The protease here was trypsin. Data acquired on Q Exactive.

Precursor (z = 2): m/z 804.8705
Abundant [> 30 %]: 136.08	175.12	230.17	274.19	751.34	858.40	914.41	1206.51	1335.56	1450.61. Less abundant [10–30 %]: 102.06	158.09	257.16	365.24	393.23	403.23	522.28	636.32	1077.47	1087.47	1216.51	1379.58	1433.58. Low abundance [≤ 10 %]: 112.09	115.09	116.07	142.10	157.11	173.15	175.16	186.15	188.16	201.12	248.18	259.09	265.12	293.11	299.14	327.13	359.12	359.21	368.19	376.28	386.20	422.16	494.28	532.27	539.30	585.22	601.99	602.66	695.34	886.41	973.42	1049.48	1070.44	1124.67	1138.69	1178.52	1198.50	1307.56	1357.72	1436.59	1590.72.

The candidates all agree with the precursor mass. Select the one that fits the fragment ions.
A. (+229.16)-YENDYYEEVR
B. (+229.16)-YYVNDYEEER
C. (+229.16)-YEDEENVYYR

Option A, (+229.16)-YENDYYEEVR.

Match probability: 0.99
Interpreted peaks: 175.12 [y1] | 274.19 [y2] | 403.23 [y3] | 532.27 [y4] | 695.34 [y5] | 858.40 [y6] | 973.42 [y7] | 1087.47 [y8] | 1216.51 [y9] | 393.23 [b1] | 522.28 [b2] | 636.32 [b3] | 751.34 [b4] | 914.41 [b5] | 1077.47 [b6] | 1206.51 [b7] | 1335.56 [b8] | 157.11 [y1-H2O] | 158.09 [y1-NH3] | 257.16 [y2-NH3] | 386.20 [y3-NH3] | 1070.44 [y8-NH3] | 1198.50 [y9-H2O] | 365.24 [a1] | 494.28 [a2] | 886.41 [a5] | 1049.48 [a6] | 1178.52 [a7] | 1307.56 [a8] | 259.09 [internal EE] | 265.12 [internal YE-CO] | 293.11 [internal YE] | 299.14 [internal YY-CO] | 327.13 [internal YY] | 359.12 [internal END] | 422.16 [internal YEE] | 585.22 [internal YYEE] | 102.06 [imm(E)] | 112.09 [imm(R-NH3)] | 136.08 [imm(Y)] | 230.17 [cleaved tag]